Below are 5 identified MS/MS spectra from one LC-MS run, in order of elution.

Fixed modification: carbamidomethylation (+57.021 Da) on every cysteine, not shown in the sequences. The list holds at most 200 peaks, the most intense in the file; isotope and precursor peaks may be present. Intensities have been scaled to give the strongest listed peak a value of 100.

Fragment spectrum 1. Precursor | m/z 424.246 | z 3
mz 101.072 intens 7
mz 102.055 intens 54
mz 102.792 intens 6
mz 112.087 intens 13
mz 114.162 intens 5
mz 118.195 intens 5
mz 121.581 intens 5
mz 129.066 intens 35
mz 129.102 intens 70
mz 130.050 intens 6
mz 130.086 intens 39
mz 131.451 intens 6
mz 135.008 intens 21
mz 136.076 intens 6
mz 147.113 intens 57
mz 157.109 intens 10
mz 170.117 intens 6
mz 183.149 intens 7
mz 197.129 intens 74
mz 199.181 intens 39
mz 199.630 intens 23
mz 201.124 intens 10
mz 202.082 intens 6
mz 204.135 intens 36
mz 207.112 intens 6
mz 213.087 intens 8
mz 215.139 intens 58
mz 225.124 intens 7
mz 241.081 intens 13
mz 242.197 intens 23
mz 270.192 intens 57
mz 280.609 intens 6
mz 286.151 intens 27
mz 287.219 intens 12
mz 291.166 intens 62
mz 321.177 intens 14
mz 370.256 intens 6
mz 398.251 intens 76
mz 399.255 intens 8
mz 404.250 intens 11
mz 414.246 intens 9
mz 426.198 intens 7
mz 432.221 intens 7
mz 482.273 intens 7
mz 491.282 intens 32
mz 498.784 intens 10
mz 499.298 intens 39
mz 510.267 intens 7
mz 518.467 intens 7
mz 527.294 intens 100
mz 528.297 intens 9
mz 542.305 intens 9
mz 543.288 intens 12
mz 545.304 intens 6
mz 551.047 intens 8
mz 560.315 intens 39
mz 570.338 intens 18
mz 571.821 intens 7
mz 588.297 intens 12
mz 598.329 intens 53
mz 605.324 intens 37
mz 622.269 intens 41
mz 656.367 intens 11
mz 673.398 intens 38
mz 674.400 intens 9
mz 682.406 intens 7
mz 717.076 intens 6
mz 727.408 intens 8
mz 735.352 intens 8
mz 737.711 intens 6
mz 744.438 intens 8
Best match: RLQEALERQK - 99%
Identified fragments:
imm Q: 101.072
imm E: 102.055
imm R-17: 112.087
y1-18: 129.102
y1-17: 130.086
y1: 147.113
b3^2: 199.630
a2: 242.197
b2: 270.192
a3: 370.256
b3: 398.251
b3+i: 399.255
y3-17: 414.246
b8^2: 498.784
a4: 499.298
b4-17: 510.267
b4: 527.294
b4+i: 528.297
y4-18: 542.305
y4-17: 543.288
y4: 560.315
a5: 570.338
b5: 598.329
y5-17: 656.367
y5: 673.398
y5+i: 674.400
y6-17: 727.408
y6: 744.438

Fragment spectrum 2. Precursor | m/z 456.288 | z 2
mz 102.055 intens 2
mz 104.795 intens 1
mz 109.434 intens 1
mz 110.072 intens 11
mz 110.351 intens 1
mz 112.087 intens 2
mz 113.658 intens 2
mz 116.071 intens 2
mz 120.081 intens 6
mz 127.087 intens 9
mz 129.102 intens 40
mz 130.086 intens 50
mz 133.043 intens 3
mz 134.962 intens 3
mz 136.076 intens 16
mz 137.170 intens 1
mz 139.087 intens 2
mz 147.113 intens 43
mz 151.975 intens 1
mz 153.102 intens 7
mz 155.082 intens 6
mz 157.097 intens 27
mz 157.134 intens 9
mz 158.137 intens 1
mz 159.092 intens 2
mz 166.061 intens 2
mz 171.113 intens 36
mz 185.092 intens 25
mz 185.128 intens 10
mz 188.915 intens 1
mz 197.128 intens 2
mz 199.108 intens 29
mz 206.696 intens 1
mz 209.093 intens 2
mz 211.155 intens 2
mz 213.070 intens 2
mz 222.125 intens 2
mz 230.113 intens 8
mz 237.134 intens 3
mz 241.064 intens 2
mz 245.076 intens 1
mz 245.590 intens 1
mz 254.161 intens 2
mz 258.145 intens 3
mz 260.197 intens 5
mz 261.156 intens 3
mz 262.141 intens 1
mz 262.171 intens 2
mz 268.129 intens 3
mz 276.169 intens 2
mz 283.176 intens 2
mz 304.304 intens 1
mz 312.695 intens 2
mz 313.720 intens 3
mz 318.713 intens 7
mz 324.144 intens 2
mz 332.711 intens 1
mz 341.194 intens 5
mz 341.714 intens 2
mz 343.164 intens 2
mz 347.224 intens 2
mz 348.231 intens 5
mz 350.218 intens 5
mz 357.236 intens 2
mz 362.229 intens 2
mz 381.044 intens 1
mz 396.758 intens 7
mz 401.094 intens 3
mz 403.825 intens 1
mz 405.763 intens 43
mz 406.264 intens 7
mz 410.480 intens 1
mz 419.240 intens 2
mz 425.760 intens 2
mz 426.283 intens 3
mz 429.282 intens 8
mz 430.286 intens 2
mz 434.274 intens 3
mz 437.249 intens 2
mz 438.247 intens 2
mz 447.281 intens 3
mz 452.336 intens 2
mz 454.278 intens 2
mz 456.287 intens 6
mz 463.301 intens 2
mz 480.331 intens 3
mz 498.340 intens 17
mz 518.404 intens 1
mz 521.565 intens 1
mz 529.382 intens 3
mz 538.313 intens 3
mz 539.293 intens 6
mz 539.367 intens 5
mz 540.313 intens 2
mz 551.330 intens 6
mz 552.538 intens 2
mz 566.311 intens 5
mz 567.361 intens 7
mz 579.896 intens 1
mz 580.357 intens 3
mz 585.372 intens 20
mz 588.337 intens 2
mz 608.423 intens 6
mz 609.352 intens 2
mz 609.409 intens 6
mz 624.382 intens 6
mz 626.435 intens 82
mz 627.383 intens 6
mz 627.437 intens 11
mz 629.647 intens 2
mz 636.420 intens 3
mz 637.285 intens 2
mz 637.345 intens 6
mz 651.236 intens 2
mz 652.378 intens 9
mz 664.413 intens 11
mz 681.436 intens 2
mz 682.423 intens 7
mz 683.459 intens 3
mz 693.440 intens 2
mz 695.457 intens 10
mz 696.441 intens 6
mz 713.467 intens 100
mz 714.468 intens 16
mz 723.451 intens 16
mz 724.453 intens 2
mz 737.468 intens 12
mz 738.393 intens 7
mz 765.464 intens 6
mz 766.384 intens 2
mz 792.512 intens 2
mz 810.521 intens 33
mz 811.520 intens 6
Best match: TPSPRIIK - 99%
Identified fragments:
imm R-17: 112.087
y1-18: 129.102
y1-17: 130.086
y1: 147.113
internal PS-28: 157.097
a2: 171.113
internal PS: 185.092
b2: 199.108
internal PR: 254.161
a3: 258.145
y2: 260.197
b3-18: 268.129
y5^2: 313.720
internal SPR: 341.194
y6-18^2: 348.231
y6^2: 357.236
y7-18^2: 396.758
y7^2: 405.763
y7^2+i: 406.264
internal PSPR: 438.247
p-18^2: 447.281
internal SPRI: 454.278
p^2: 456.287
internal PRII: 480.331
y4: 529.382
b5: 539.293
internal PSPRI: 551.330
y5-17: 609.409
a6: 624.382
y5: 626.435
y5+i: 627.437
b6: 652.378
internal PSPRII: 664.413
y6-18: 695.457
y6-17: 696.441
y6: 713.467
y6+i: 714.468
a7: 737.468
b7: 765.464
y7-18: 792.512
y7: 810.521
y7+i: 811.520

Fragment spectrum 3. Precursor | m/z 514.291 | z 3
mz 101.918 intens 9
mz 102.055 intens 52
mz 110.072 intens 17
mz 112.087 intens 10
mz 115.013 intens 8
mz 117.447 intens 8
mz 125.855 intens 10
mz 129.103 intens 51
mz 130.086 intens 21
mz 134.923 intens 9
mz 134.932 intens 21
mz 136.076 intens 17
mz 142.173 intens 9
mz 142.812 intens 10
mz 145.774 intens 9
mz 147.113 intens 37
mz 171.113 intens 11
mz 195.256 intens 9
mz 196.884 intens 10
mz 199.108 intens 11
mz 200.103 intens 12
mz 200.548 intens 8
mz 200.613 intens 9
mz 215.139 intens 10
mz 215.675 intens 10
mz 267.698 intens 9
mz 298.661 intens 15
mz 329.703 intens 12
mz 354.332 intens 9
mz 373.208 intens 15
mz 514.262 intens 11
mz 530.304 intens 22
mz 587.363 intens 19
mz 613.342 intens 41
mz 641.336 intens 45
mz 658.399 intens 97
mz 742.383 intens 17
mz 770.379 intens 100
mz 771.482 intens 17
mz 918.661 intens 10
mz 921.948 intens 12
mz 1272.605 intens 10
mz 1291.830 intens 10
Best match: LDRANAEIAQVRGK - 90%
Identified fragments:
imm E: 102.055
imm R-17: 112.087
y1-18: 129.103
y1-17: 130.086
y1: 147.113
internal AQ: 200.103
y6^2: 329.703
y5: 587.363
a6: 613.342
b6: 641.336
y6: 658.399
a7: 742.383
b7: 770.379
y7: 771.482

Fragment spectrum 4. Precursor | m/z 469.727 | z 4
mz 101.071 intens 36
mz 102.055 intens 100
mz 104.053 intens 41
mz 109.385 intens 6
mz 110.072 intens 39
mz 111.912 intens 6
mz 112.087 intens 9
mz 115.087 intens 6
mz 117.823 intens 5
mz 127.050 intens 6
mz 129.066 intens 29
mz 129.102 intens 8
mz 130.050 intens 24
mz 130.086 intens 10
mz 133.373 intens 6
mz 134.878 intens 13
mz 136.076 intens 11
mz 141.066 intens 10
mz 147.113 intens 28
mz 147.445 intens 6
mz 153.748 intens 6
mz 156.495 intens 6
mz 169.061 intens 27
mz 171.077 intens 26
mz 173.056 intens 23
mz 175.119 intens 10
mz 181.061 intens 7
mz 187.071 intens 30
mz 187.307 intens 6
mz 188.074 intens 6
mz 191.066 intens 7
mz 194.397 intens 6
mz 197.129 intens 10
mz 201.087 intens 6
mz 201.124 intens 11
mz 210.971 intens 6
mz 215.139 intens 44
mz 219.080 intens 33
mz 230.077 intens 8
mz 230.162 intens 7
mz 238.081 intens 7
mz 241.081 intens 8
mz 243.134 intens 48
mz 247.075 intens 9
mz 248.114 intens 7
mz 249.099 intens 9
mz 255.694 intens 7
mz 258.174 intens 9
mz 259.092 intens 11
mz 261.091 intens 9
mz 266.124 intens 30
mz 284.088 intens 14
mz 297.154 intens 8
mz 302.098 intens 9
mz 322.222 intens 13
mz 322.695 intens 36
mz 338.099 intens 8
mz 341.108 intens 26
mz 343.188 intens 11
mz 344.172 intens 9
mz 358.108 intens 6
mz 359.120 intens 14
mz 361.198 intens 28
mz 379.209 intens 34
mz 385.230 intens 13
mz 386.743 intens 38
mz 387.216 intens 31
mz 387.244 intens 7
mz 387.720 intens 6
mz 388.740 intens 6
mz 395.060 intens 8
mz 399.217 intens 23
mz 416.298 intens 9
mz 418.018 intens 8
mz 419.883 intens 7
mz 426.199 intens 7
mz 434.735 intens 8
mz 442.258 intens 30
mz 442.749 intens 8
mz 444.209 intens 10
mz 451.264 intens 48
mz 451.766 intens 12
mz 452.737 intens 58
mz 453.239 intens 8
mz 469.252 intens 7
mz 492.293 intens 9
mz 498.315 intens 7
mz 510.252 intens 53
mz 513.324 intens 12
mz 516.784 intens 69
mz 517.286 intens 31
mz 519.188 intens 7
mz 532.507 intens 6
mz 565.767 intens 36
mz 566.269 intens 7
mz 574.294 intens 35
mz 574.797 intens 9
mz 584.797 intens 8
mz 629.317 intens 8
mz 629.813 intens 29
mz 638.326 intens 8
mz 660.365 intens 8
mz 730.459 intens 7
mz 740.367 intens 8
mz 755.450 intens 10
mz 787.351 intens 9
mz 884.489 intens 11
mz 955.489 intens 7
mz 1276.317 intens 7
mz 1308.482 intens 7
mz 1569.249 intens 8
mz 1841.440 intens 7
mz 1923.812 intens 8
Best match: IEGDGEQDMEEIARRK - 99%
Identified fragments:
imm Q: 101.071
imm E: 102.055
imm M: 104.053
imm R-17: 112.087
y1-18: 129.102
y1-17: 130.086
y1: 147.113
a2: 215.139
internal GDG: 230.077
y3^2: 230.162
b2: 243.134
internal EGD-18: 284.088
internal EGD: 302.098
y5^2: 322.222
internal EGDG: 359.120
y6^2: 386.743
y6^2+i: 387.244
y7-18^2: 442.258
y7-17^2: 442.749
y7^2: 451.264
y7^2+i: 451.766
y4-17: 513.324
y8^2: 516.784
y8^2+i: 517.286
y9^2: 574.294
y9^2+i: 574.797
y10-18^2: 629.317
y10-17^2: 629.813
y10^2: 638.326
y6-17: 755.450
y7-17: 884.489
Likely also present: HQLLEADISAHEDRLK/4 at m/z 469.50, with b2 266.124, b3 379.209, y3 416.298, b4 492.293, y5 660.365, y8 955.489

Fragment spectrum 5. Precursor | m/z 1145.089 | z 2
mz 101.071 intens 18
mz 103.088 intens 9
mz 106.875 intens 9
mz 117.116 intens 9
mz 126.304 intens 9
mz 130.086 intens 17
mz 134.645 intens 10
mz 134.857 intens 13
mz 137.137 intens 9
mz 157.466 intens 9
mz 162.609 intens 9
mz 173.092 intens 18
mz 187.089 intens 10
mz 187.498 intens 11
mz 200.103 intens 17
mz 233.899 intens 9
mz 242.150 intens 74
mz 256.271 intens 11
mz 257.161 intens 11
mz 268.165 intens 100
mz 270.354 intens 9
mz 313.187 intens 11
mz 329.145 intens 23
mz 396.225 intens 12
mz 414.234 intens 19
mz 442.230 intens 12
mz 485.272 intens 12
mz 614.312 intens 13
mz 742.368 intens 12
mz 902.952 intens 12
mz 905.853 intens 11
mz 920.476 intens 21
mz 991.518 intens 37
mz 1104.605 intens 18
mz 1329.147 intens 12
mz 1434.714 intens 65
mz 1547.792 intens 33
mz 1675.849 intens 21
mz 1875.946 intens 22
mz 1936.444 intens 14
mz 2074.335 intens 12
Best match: ATLQAEQLSNELATERSTAQK - 90%
Identified fragments:
imm Q: 101.071
y1-17: 130.086
b2: 173.092
internal QA: 200.103
internal LQ: 242.150
y2-18: 257.161
b3-18: 268.165
internal LQA: 313.187
internal QAE: 329.145
b4-18: 396.225
b4: 414.234
internal LQAE: 442.230
b5: 485.272
b6: 614.312
b7: 742.368
y16^2: 902.952
y8: 920.476
y9: 991.518
y10: 1104.605
y13: 1434.714
y14: 1547.792
y15: 1675.849
y17: 1875.946

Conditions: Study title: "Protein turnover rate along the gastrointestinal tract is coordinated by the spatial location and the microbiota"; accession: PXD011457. The sample is from Mus musculus. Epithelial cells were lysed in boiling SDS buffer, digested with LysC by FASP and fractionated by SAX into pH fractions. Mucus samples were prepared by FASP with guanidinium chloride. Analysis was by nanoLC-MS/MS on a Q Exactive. Recorded for this sample: treatment: germ-free. Dissociation method: HCD.